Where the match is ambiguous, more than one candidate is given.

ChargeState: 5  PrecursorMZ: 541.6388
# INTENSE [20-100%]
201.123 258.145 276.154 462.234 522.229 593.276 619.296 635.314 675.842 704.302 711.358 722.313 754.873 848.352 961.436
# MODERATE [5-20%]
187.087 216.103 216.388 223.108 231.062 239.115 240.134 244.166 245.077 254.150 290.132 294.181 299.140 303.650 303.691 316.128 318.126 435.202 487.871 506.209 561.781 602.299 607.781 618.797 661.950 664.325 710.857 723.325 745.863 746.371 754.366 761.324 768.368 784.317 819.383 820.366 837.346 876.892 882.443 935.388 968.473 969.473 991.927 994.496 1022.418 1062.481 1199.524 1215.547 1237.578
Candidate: LSYRDPNDTHKYFDDDEMWEK
Conf.: near certain
Mods: none
Molecular formula: C119H166N30O41S
Mass error: +1.1 ppm
Backbone bonds with an ion: 14 of 20
Protein match: Threonine--tRNA ligase (thrS, Q8DT12)
Residues: 422-442
Organism: Streptococcus mutans
Order not shown by the fragments: L1-S2, Y3-D5, P6-D8, E20-K21
Assignments: 201.123 [b2], 223.108 [y3-NH3^2], 231.062 [internal-DD], 239.115 [internal-TH], 245.077 [internal-DE], 258.145 [y2-H2O], 276.154 [y2], 290.132 [internal-MW-CO], 316.128 [internal-WE], 318.126 [internal-MW], 462.234 [y3], 522.229 [internal-SYRD], 593.276 [y4], 635.314 [b5], 664.325 [b11^2], 704.302 [y5-H2O], 722.313 [y5], 745.863 [b12^2], 746.371 [b12^2+i], 819.383 [b13^2], 837.346 [y6], 876.892 [b14^2], 961.436 [b8], 991.927 [b16^2], 1062.481 [b9], 1199.524 [b10]

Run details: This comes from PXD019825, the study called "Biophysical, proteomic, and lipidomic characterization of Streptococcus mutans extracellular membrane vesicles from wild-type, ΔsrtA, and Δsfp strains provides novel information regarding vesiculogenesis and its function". Sample organism: Streptococcus mutans serotype C. Sample conditions: material: cytoplasmic membrane; medium: Terleckyj defined medium; genotype: wild type. The proteins underwent trypsin digestion. The experiment used Q Exactive HF as its mass spectrometer.